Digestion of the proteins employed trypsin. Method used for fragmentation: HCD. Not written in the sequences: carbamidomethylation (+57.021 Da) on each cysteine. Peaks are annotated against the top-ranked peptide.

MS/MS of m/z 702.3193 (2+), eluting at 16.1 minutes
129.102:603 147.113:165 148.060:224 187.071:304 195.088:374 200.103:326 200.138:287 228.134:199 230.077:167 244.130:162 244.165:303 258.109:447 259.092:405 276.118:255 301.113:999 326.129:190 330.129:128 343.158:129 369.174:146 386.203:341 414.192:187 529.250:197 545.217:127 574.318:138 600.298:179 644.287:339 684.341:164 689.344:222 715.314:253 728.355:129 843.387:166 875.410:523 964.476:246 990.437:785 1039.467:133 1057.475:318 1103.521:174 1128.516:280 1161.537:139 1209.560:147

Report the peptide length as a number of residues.
Peptide length = 13 residues.

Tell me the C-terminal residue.
It is glutamate (E).

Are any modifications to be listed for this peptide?
No, there is none to report.

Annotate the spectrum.
148.060 (y1), 187.071 (b2), 200.103 (int AQ), 200.138 (int NL-CO), 228.134 (int NL), 230.077 (int DN), 244.130 (int DK), 258.109 (y2-H2O), 259.092 (y2-NH3), 276.118 (y2), 301.113 (b3), 330.129 (y3-NH3), 343.158 (int DNL), 386.203 (a4), 414.192 (b4), 574.318 (y5), 689.344 (y6), 875.410 (y8), 990.437 (y9), 1039.467 (b10-H2O), 1057.475 (b10), 1103.521 (y10), 1128.516 (b11)

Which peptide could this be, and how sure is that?
ADNLDGEDKVAQE (prob. 0.99)

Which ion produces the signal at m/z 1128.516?
The identity of the m/z 1128.516 peak is b11: the first 11 residues (ADNLDGEDKVA), charge 1+.